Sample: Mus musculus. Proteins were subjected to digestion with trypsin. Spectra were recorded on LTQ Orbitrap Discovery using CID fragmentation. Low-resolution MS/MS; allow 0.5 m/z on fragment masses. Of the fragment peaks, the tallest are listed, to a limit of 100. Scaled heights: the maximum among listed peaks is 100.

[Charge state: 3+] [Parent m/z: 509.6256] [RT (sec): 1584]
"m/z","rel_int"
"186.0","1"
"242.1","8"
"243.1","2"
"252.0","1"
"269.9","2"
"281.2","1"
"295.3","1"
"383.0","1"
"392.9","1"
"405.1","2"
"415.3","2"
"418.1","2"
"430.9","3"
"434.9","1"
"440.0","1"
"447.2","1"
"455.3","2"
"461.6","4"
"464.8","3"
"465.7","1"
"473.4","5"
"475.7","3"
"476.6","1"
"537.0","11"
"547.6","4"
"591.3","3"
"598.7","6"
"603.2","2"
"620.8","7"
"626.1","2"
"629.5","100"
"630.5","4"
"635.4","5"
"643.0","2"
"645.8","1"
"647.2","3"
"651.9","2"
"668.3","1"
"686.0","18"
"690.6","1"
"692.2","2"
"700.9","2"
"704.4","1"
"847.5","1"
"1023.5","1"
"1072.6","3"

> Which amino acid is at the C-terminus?
The residue is lysine (K).

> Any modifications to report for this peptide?
Yes, the peptide is modified: carbamidomethylation on the N-terminus.

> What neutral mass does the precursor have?
The neutral mass is 1525.855 Da, from (m/z − 1.00728) × 3.

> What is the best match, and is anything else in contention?
(cam)-VLGKPKQEELNSK
Probability correct: 85%
Also possible: -

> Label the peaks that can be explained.
1072.6 y9
537.0 y9++
629.5 y11++
686.0 y12++
455.3 b4
405.1 b7++
647.2 b11++
242.1 a2

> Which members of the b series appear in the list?
b4, b7 and b11.

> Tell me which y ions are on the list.
y9, y11 and y12.